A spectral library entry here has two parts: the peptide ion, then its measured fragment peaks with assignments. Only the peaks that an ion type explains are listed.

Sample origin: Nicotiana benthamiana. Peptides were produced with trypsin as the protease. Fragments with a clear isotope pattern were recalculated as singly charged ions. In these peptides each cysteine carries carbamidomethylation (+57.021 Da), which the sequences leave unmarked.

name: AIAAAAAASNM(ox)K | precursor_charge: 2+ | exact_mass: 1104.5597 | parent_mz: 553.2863
peak_mz | Relative | Ion
129.102 | 1766 | y1-H2O
147.113 | 1256 | y1
157.133 | 9999 | a2
185.128 | 7509 | b2
214.119 | 1573 | AAA internal
256.165 | 4841 | b3
285.156 | 2207 | AAAA internal
327.202 | 2038 | b4
495.222 | 1186 | y4
566.259 | 2162 | y5
573.299 | 880 | y6-CH4SO
637.296 | 3891 | y6
644.335 | 1376 | y7-CH4SO
708.334 | 3979 | y7
715.370 | 1410 | y8-CH4SO
779.370 | 4570 | y8
786.409 | 2242 | y9-CH4SO
850.408 | 2925 | y9
857.446 | 2939 | y10-CH4SO
921.439 | 7533 | y10
END
Posterior probability: 0.99

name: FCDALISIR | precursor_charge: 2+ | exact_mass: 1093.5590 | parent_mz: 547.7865
peak_mz | Relative | Ion
120.081 | 9999 | imm F
133.043 | 331 | imm C(cam)
175.119 | 1324 | y1
280.111 | 681 | a2
308.106 | 1333 | b2
347.101 | 659 | CDA internal
375.235 | 1517 | y3
423.133 | 1079 | b3
460.185 | 327 | CDAL internal
488.319 | 2281 | y4
494.171 | 407 | b4
601.403 | 2123 | y5
672.439 | 3198 | y6
787.466 | 9281 | y7
929.485 | 380 | y8-H2O
947.496 | 2896 | y8
END
Posterior probability: 0.99

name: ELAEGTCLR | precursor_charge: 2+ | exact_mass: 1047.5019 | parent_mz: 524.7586
peak_mz | Relative | Ion
102.055 | 1763 | a1
133.043 | 4828 | imm C(cam)
175.119 | 5396 | y1
215.139 | 6525 | a2
225.123 | 1265 | b2-H2O
243.134 | 1970 | b2
296.161 | 1007 | b3-H2O
549.281 | 941 | y4
606.301 | 8757 | y5
735.344 | 5834 | y6
806.381 | 9999 | y7
END
Posterior probability: 0.99

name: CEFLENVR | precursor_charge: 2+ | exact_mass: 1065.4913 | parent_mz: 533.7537
peak_mz | Relative | Ion
120.081 | 2551 | imm F
133.043 | 2285 | a1
175.119 | 2827 | y1
262.085 | 3225 | a2
274.187 | 970 | y2
290.080 | 3625 | b2
388.231 | 898 | y3
437.149 | 1651 | b3
517.273 | 3139 | y4
630.357 | 3928 | y5
777.424 | 9999 | y6
888.457 | 549 | y7-H2O
906.466 | 1460 | y7
1066.501 | 3227 | precursor
END
Posterior probability: 0.99